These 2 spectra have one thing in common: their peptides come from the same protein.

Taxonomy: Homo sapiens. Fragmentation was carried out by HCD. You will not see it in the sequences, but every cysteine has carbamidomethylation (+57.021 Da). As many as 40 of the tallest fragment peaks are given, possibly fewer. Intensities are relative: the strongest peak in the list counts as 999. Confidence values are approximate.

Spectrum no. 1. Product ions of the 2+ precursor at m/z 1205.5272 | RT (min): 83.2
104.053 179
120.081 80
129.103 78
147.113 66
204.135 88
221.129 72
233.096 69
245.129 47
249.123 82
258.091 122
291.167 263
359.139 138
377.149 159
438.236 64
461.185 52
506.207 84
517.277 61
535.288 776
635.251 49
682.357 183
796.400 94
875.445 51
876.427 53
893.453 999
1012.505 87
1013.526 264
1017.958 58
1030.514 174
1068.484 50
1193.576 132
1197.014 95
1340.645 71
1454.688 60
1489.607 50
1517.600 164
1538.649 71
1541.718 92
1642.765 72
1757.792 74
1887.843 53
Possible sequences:
1. GSMTFEDTSNFYHPNFPFSGK, 99%
Assignments:
  893.453 y8
  535.288 y5
  291.167 y3
  682.357 y6
  104.053 imm. M
  1030.514 y9
  1517.600 b13
  377.149 b4
  359.139 b4-H2O
  1193.576 y10
  258.091 b3-H2O
  1197.014 precursor-NH3²⁺
  796.400 y7
  1541.718 y13
  204.135 y2
  1012.505 y9-H2O
  506.207 b5-H2O
  249.123 internal-TF
  120.081 imm. F
  129.103 y1-H2O
  1757.792 y15
  221.129 internal-TF-CO
  1642.765 y14
  1340.645 y11
  233.096 internal-MT
  147.113 y1
  438.236 y4
  517.277 y5-H2O
  1454.688 y12
  876.427 y8-NH3
  875.445 y8-H2O
  1489.607 a13
  635.251 b6-H2O
  245.129 internal-FP

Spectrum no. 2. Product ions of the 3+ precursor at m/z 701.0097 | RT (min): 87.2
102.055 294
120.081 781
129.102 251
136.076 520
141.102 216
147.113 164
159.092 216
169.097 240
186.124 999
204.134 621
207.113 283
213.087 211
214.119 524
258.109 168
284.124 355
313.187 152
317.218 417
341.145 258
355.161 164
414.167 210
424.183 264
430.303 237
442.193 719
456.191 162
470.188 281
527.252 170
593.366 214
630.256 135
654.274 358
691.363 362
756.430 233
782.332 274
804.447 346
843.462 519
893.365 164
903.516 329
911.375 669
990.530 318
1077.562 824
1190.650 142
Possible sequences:
1. PADASPDQEISFSYYLIGK, 99%
Assignments:
  186.124 y2-H2O
  1077.562 y9
  120.081 imm. F
  442.193 b5
  911.375 b9
  204.134 y2
  136.076 imm. Y
  843.462 y7
  317.218 y3
  654.274 b7
  284.124 b3
  990.530 y8
  102.055 imm. E
  470.188 internal-PDQE
  782.332 b8
  424.183 b5-H2O
  341.145 internal-PDQ
  129.102 y1-H2O
  169.097 b2
  430.303 y4
  756.430 y6
  141.102 a2
  593.366 y5
  213.087 internal-PD
  414.167 internal-SYY
  527.252 internal-SYYL
  258.109 internal-QE
  147.113 y1
  355.161 b4
  893.365 b9-H2O
  1190.650 y10

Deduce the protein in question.
Alpha-2-macroglobulin-like protein 1 (A2ML1, A8K2U0).

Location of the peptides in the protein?
GSMTFEDTSNFYHPNFPFSGK (340-360), PADASPDQEISFSYYLIGK (478-496).

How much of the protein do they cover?
They cover 40 of 1454 residues (3%).